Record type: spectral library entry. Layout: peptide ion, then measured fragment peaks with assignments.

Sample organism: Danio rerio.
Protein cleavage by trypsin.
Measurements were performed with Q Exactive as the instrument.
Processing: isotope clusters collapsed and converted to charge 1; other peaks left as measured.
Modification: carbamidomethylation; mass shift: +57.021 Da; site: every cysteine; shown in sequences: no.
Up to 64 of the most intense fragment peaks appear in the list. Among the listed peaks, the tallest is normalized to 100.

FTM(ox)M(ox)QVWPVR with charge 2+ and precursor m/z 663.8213
101.071   19 = immonium Q
102.055   10
110.071   18
115.087   7
120.081   64 = immonium F
129.102   25
130.086   15
136.075   64
141.065   9
141.102   10
143.082   9
143.118   27
147.113   22
155.081   9
157.133   8
159.076   13
159.092   11 = immonium W
169.133   9
171.076   9
171.113   20
173.129   10
175.119   36 = y1
176.106   8
177.102   9
187.144   20
197.128   8
199.180   10
201.123   18
211.143   8
215.139   16
221.127   19 = a2
228.134   11
230.081   10
242.150   7
244.166   8
286.103   9
299.171   9
371.240   100 = y3
516.276   15
557.318   70 = y4
568.342   19
587.313   10
622.815   11
627.993   8
654.808   12 = prec-H2O 2+
655.318   11
656.389   21 = y5
684.366   69
741.390   44
756.398   12
767.416   9 = y6-NH3
776.387   8
784.450   24 = y6
812.428   26
915.473   8
931.470   23 = y7
1014.508   19
1016.558   8
1078.498   9
1078.520   22 = y8
1098.590   11
1113.498   7
1179.563   11 = y9
1262.651   8
Certainty: almost certain, 99%

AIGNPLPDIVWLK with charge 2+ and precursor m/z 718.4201
120.081   11
127.050   5
129.102   8 = y1-H2O
130.086   7 = y1-NH3
136.075   12
141.066   7
144.077   3 = GN-CO internal
147.113   14 = y1
157.134   93 = a2
172.072   7 = GN internal
175.119   4
183.113   4
183.149   26 = PL-CO internal
185.128   58 = b2
195.076   4
197.129   4
200.139   34
201.123   9
211.144   14 = PL internal
213.087   8 = PD internal
228.134   23
237.123   7
242.150   14 = b3
259.074   5
260.197   9 = y2
269.124   6 = GNP internal
282.181   6
292.129   6
310.214   4
311.172   15
313.152   4
326.171   16 = LPD internal
328.195   4 = a4
341.219   13
354.211   4
356.194   13 = b4
382.210   4 = IGNP internal
397.245   4
408.224   3
425.238   12 = PDIV internal
435.758   10 = y7 2+
436.218   7 = b5-NH3
446.277   20 = y3
453.241   4 = b5
494.295   3
536.306   4 = PLPDI internal
545.341   5 = y4
549.304   4 = b6-NH3
580.820   7
583.319   3
611.317   10 = PDIVW internal
635.372   8 = PLPDIV internal
658.424   8 = y5
690.415   16
724.396   6
821.455   3
870.507   100 = y7
897.457   11
983.587   9 = y8
1007.518   4
1080.642   77 = y9
1094.635   9
1095.619   4
1251.691   14 = y11
Certainty: almost certain, 99%

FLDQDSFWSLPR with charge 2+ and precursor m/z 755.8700
101.071   4 = immonium Q
103.055   2
110.072   7
120.081   100 = immonium F
129.102   7
133.061   5
136.076   11
147.113   5
156.076   7
159.091   5 = immonium W
159.112   2
171.113   2
173.128   3 = SL-CO internal
174.088   2
175.119   10 = y1
183.149   5 = LP-CO internal
186.124   2
187.144   4
197.128   2
199.179   3
201.123   4 = SL internal
202.082   4
211.144   6 = LP internal
215.139   5
217.133   2
226.081   3
227.067   2
229.118   4 = LD internal
233.164   86 = a2
244.092   11 = DQ internal
245.127   2
255.146   7 = y2-NH3
261.160   30 = b2
272.171   35 = y2
282.181   3
285.119   10
303.130   4
326.171   2
342.093   4
359.120   5 = DQD internal
376.187   12 = b3
385.256   10 = y3
393.215   2
398.202   4
428.140   2
459.219   2
472.287   29 = y4
619.270   2 = b5
658.364   32 = y5
689.823   6
805.433   19 = y6
892.467   51 = y7
1007.491   42 = y8
1063.568   2
1117.512   2
1117.543   5 = y9-H2O
1118.530   12 = y9-NH3
1135.550   30 = y9
1232.557   3 = y10-H2O
1233.533   5
1250.579   76 = y10
1345.614   2
1363.625   3
1509.810   16
Certainty: almost certain, 99%

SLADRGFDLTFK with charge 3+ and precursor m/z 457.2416
101.108   1 = immonium K
102.055   1
120.081   32 = immonium F
126.092   1
127.076   2
128.107   5
129.102   18 = y1-H2O
130.086   14 = y1-NH3
133.085   1
136.076   8
147.113   22 = y1
157.134   2
173.128   100 = a2
175.119   1
177.102   1
183.149   2
193.097   3
200.138   1
201.124   12 = b2
221.128   1
276.170   2 = y2-H2O
294.181   17 = y2
296.085   1
321.129   1
337.094   2
355.105   2
395.229   5 = y3
397.117   12
446.258   2
508.315   4 = y4
662.287   21
705.364   1
775.372   8
832.389   3
848.425   3
858.404   8
876.422   13
951.478   1
977.485   2
983.529   6 = y8
995.485   6
1023.486   6
1098.555   4 = y9
1151.576   8 = y10-H2O
1169.594   77 = y10
1282.677   4 = y11
Certainty: almost certain, 99%